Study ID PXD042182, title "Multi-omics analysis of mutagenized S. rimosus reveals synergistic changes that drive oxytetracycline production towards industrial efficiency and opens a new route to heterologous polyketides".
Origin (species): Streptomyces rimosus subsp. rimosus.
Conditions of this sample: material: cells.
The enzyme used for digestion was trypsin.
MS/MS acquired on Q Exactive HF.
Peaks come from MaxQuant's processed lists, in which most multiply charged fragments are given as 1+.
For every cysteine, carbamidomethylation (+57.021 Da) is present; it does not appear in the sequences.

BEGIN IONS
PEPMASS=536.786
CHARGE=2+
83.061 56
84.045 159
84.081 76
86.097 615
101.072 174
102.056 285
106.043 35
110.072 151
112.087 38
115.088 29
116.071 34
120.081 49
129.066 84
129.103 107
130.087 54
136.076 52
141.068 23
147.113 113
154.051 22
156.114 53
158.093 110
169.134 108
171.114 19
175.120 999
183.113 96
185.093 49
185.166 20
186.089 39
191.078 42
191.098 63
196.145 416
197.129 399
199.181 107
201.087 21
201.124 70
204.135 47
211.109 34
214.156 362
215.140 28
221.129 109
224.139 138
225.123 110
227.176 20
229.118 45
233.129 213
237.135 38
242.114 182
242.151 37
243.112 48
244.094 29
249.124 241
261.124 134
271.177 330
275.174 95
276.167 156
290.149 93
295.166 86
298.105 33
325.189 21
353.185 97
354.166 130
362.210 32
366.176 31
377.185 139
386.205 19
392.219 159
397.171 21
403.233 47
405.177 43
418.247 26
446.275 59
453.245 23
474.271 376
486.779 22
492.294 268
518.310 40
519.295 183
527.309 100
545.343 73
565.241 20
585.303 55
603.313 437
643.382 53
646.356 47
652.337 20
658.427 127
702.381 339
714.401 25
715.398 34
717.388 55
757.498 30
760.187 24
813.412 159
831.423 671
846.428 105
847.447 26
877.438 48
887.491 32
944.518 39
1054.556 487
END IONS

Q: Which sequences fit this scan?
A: QIEVEAIDR (confident)

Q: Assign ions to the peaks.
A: {"imm E-H2O": 84.045, "imm L/I": 86.097, "a1": 101.072, "imm E": 102.056, "imm R-NH3": 112.087, "y1-NH3": 158.093, "y1": 175.120, "internal EA": 201.087, "internal EV-CO": 201.124, "internal EV-H2O": 211.109, "a2": 214.156, "b2-H2O": 224.139, "b2-NH3": 225.123, "internal EV": 229.118, "b2": 242.151, "y2": 290.149, "b3-H2O": 353.185, "b3-NH3": 354.166, "y3-NH3": 386.205, "y3": 403.233, "y4": 474.271, "y5-H2O": 585.303, "y5": 603.313, "b6-H2O": 652.337, "y6": 702.381, "y7-H2O": 813.412, "y7": 831.423, "y8": 944.518}

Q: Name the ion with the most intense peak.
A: Identity of m/z 175.120: y1 - the last residue (R), charge 1+.

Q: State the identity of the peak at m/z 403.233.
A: m/z 403.233, ion y3, the last 3 residues (IDR), charge 1+.